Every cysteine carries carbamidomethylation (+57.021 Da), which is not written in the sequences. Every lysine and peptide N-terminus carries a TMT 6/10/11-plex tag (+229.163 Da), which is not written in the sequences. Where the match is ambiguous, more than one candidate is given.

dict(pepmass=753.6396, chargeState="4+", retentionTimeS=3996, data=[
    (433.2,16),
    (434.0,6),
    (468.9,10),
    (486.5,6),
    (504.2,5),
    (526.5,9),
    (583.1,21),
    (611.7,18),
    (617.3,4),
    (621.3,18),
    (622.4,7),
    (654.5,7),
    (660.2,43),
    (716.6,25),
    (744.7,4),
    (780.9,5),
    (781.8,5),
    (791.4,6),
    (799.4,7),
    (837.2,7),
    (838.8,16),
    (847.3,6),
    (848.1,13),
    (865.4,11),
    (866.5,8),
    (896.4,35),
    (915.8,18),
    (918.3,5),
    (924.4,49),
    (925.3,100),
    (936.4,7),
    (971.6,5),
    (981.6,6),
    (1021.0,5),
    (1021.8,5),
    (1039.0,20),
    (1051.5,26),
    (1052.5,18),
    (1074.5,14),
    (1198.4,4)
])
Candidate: LYDMIADLGDDELPHIPSGIINQSR 0.99
Theoretical neutral mass: 3010.5273 Da
Precursor mass error: +0.7 ppm
Intensity explained: 65%
Protein match: Striatin-3 (STRN3, Q13033)
Organism: Homo sapiens
Observed mass: 3010.529 Da
Residues the ladder does not order: L1-D3, M4-I5, G9-D11, E12-L13, P14-I16, P17-I20, N22-R25
Matched peaks: b5(2+) = 433.2, b6(2+) = 468.9, y4 = 504.2, b7(2+) = 526.5, b8(2+) = 583.1, y11(2+) or b9(2+) = 611.7, y5 = 617.3, b3 = 621.3, b3 13C = 622.4, y18(3+) = 654.5, y12(2+) = 660.2, y13(2+) or y20(3+) = 716.6, y14(2+) = 780.9, b12-H2O(2+) = 781.8, b5 = 865.4, b5 13C = 866.5, y16(2+) or b14(2+) = 896.4, y17-H2O(2+) or y17-NH3(2+) = 915.8, y17(2+) = 924.4, b6 = 936.4, y9 = 971.6, b16(2+) = 1021.0, b7 = 1051.5, b7 13C = 1052.5, y20(2+) = 1074.5, b20(2+) = 1198.4

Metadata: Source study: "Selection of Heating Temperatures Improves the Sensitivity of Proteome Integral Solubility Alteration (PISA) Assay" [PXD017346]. The sample material stems from Homo sapiens. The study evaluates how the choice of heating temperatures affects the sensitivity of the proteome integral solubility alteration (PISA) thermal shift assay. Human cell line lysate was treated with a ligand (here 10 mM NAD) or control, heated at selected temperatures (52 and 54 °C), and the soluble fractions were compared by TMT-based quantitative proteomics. Conditions of this sample: material: cell line lysate. Protease used: trypsin. Setup: Orbitrap Fusion, CID. Fragment m/z values are accurate only to about 0.5.